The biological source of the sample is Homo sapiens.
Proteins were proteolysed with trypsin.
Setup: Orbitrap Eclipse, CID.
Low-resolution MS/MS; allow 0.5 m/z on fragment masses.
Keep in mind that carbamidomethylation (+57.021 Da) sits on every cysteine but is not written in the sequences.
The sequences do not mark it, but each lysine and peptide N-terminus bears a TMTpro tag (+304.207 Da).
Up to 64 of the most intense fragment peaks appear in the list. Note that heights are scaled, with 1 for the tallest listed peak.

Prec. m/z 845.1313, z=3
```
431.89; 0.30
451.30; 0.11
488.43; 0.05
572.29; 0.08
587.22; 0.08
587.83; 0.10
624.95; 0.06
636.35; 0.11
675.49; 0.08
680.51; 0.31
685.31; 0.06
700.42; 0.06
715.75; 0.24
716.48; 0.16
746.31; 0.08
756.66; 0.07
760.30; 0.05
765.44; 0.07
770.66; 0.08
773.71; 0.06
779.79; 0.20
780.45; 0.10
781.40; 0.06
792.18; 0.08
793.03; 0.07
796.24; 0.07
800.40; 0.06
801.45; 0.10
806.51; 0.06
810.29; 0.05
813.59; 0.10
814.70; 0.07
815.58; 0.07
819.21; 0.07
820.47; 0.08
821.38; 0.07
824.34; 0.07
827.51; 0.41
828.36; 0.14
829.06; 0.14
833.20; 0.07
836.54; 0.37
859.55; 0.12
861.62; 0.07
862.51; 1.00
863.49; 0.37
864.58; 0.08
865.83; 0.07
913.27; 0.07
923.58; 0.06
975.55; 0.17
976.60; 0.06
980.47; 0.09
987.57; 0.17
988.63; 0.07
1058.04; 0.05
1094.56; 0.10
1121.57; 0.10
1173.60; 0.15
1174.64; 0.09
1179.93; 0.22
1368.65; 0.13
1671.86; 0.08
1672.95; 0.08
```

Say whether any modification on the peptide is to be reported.
None to report.

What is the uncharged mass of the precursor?
2532.372 Da, obtained as 3 × (m/z − 1.00728).

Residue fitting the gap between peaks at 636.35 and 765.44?
The gap amounts to 129.09; the matching residue is glutamate (E) at residue mass 129.04.

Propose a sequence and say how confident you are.
- ELQALQGEGEAQLPEGQK | 99%

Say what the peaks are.
862.51 is y5, 827.51 is b13-H2O++, 836.54 is b13++, 863.49 is y5 iso1, 680.51 is b10++, 431.89 is y5++, 715.75 is b11++, 779.79 is b12++, 975.55 is y6, 987.57 is b6, 1173.60 is b8, 829.06 is y13-H2O++, 859.55 is b5, 636.35 is y3, 451.30 is y1, 1174.64 is y8, 1672.95 is b13 iso1, 746.31 is b4, 675.49 is b3, 1671.86 is b13, 988.63 is b6 iso1, 765.44 is y4, 976.60 is y6 iso1, 488.43 is y6++